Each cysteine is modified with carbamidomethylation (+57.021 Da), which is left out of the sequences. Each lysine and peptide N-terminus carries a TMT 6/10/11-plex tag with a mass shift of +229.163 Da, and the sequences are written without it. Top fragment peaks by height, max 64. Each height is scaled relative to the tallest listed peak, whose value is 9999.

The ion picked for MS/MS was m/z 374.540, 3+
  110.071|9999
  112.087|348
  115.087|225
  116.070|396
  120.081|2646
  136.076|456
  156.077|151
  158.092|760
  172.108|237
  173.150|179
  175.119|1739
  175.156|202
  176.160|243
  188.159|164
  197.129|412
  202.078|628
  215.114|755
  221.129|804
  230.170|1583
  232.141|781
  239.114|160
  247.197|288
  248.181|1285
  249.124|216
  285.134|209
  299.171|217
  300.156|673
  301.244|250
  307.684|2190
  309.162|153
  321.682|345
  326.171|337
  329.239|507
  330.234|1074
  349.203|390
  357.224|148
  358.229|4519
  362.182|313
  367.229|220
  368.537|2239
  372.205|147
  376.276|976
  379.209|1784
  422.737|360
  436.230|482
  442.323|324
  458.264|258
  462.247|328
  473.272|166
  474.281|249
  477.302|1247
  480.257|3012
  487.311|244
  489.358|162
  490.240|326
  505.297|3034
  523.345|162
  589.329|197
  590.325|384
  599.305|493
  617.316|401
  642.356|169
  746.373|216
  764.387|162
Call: QFHTFGR
Probability correct: 99%
Mods: only the fixed ones; Chemical formula: C49[13C]4H77N14[15N]O12; Monoisotopic mass: 1120.5981 Da; Bond coverage: 6 of 6; Observed mass: 1120.598 Da; Residues the ladder does not order: none
Ions assigned: 110.071 = immonium H, 112.087 = immonium R-NH3, 120.081 = immonium F, 158.092 = y(1)-NH3, 175.119 = y(1), 215.114 = y(2)-NH3, 221.129 = int(TF-CO), 230.170 = tag ion, 232.141 = y(2), 239.114 = int(HT), 249.124 = int(TF), 285.134 = int(FH), 300.156 = y(5)-H2O^2, 309.162 = y(5)^2, 321.682 = b(3)^2, 330.234 = a(1), 358.229 = b(1), 362.182 = y(3)-NH3, 368.537 = prec-H2O^3, 372.205 = b(4)^2, 379.209 = y(3), 462.247 = y(4)-H2O, 477.302 = a(2), 480.257 = y(4), 505.297 = b(2), 599.305 = y(5)-H2O, 617.316 = y(5), 642.356 = b(3), 746.373 = y(6)-H2O, 764.387 = y(6)

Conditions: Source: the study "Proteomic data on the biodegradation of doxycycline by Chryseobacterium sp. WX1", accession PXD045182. The sample under study is from Chryseobacterium sp. P567. Sample details: strain: WX1; material: cells; time: 24 h; medium: doxycycline degradation medium. The proteins underwent trypsin digestion. Acquisition details: instrument Orbitrap Exploris 480, fragmentation HCD.